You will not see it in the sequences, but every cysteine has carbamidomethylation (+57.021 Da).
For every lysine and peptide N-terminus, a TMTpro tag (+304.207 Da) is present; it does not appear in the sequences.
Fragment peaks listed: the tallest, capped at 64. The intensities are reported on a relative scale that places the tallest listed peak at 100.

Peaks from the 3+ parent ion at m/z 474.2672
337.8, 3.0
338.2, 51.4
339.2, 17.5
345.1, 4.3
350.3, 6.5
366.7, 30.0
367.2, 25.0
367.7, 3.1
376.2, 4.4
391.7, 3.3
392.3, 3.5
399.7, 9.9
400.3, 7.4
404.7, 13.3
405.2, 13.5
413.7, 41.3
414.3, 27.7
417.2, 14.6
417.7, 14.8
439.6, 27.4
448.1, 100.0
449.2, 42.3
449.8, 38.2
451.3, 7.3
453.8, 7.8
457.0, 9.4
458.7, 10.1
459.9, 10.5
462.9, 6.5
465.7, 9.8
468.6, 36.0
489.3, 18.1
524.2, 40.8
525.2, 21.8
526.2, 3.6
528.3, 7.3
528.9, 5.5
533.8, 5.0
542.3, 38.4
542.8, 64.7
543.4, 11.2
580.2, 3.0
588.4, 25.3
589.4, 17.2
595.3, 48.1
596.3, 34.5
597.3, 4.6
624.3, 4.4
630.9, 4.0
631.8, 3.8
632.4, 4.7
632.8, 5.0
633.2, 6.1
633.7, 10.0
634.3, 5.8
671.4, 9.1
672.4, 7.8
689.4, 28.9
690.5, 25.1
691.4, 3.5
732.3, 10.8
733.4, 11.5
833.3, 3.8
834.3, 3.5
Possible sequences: {"AIVTHAGEYR": "99%"}
Modifications: only the fixed ones
Elemental formula: C57[13C]7H102N16[15N]2O18
Calculated mass: 1419.7795 Da
Share of listed intensity explained: 40%
Backbone bonds with an ion: 7 of 9
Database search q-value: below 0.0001
Taxon: Streptomyces formicae
Stretches of unproven order: G7-E8, Y9-R10
Fragment annotation:
337.8, 3.0 <?>
338.2, 51.4 <y2>
339.2, 17.5 <?>
345.1, 4.3 <?>
350.3, 6.5 <?>
366.7, 30.0 <y6^2>
367.2, 25.0 <?>
367.7, 3.1 <?>
376.2, 4.4 <b1>
391.7, 3.3 <?>
392.3, 3.5 <?>
399.7, 9.9 <?>
400.3, 7.4 <?>
404.7, 13.3 <b5-H2O^2>
405.2, 13.5 <?>
413.7, 41.3 <b5^2>
414.3, 27.7 <?>
417.2, 14.6 <y7^2>
417.7, 14.8 <?>
439.6, 27.4 <?>
448.1, 100.0 <?>
449.2, 42.3 <?>
449.8, 38.2 <?>
451.3, 7.3 <?>
453.8, 7.8 <?>
457.0, 9.4 <?>
458.7, 10.1 <?>
459.9, 10.5 <?>
462.9, 6.5 <?>
465.7, 9.8 <?>
468.6, 36.0 <p-H2O^3>
489.3, 18.1 <b2>
524.2, 40.8 <y4>
525.2, 21.8 <?>
526.2, 3.6 <?>
528.3, 7.3 <?>
528.9, 5.5 <?>
533.8, 5.0 <?>
542.3, 38.4 <?>
542.8, 64.7 <b8^2>
543.4, 11.2 <?>
580.2, 3.0 <?>
588.4, 25.3 <b3>
589.4, 17.2 <?>
595.3, 48.1 <y5>
596.3, 34.5 <?>
597.3, 4.6 <?>
624.3, 4.4 <?>
630.9, 4.0 <?>
631.8, 3.8 <?>
632.4, 4.7 <?>
632.8, 5.0 <?>
633.2, 6.1 <?>
633.7, 10.0 <?>
634.3, 5.8 <?>
671.4, 9.1 <b4-H2O>
672.4, 7.8 <?>
689.4, 28.9 <b4>
690.5, 25.1 <?>
691.4, 3.5 <?>
732.3, 10.8 <y6>
733.4, 11.5 <?>
833.3, 3.8 <y7>
834.3, 3.5 <?>

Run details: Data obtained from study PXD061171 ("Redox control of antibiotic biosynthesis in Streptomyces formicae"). Species of origin: Streptomyces formicae. Sample conditions: material: whole-cell biomass; medium: SFM agar; time: 5 days growth. Protease for the digest: trypsin. How were the spectra acquired? On Orbitrap Eclipse, using CID. The fragment scans are low resolution (about ±0.5 m/z).